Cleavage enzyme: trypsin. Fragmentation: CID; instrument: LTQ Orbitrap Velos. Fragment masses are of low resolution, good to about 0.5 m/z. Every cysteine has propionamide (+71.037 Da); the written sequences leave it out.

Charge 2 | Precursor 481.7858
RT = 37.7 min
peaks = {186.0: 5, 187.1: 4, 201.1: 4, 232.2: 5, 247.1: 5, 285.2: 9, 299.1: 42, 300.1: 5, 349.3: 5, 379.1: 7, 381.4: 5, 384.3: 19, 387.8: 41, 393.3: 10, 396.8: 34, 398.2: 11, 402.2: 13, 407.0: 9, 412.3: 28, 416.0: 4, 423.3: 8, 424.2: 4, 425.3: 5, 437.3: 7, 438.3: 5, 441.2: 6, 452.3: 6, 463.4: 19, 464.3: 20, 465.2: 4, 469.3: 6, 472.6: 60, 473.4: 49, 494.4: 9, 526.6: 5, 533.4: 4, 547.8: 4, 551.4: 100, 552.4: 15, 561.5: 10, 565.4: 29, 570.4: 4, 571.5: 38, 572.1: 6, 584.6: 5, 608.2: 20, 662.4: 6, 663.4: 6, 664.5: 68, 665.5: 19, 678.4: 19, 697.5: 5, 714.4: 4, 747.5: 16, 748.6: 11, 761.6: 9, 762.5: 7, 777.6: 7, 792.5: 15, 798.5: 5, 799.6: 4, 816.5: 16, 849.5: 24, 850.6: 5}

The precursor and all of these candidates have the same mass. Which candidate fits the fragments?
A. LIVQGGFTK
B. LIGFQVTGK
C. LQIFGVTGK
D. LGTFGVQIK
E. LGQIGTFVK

Choice E, LGQIGTFVK.

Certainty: 0.99
Peak annotations:
299.1  b3
384.3  a4
393.3  y3
396.8  y7(2+)
412.3  b4
425.3  y8(2+)
452.3  b5-NH3
469.3  b5
472.6  prec-H2O(2+)
494.4  y4
533.4  y5-H2O
551.4  y5
570.4  b6
664.5  y6
665.5  y6 M+1
792.5  y7
798.5  b8-H2O
816.5  b8
849.5  y8
850.6  y8 M+1